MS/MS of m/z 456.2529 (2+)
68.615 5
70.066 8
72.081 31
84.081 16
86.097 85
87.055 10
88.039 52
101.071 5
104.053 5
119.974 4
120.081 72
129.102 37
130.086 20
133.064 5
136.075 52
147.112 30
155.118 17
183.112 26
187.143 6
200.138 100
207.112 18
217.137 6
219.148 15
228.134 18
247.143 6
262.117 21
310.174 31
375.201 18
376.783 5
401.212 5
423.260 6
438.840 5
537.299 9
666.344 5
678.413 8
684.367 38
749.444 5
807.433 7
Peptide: NLFNLYK - near certain, 99%
PTMs: none | Calculated monoisotopic mass: 910.4913 Da | Precursor mass error: -0.0 ppm | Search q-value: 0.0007 | Observed mass: 910.491 Da | Order not shown by the fragments: N1-L2
Marked peaks: 84.08 [immonium K-NH3] | 86.10 [immonium L/I] | 87.06 [a1] | 120.08 [immonium F] | 129.10 [y1-H2O] | 130.09 [y1-NH3] | 136.08 [immonium Y] | 147.11 [y1] | 200.14 [a2] | 228.13 [b2] | 262.12 [int(FN)] | 310.17 [y2] | 375.20 [b3] | 423.26 [y3] | 537.30 [y4] | 684.37 [y5]

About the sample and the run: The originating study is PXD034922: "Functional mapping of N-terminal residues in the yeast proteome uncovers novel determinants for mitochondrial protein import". Species sampled: Saccharomyces cerevisiae. The sample: strain: BY4741; material: cells; genotype: NAT3-protein A tagged; treatment: bait Nat3p (NatB); extract: IgG affinity purification of translating ribosomes (sel-TRAP). Digestion protease: trypsin. Acquisition: HCD on Q Exactive.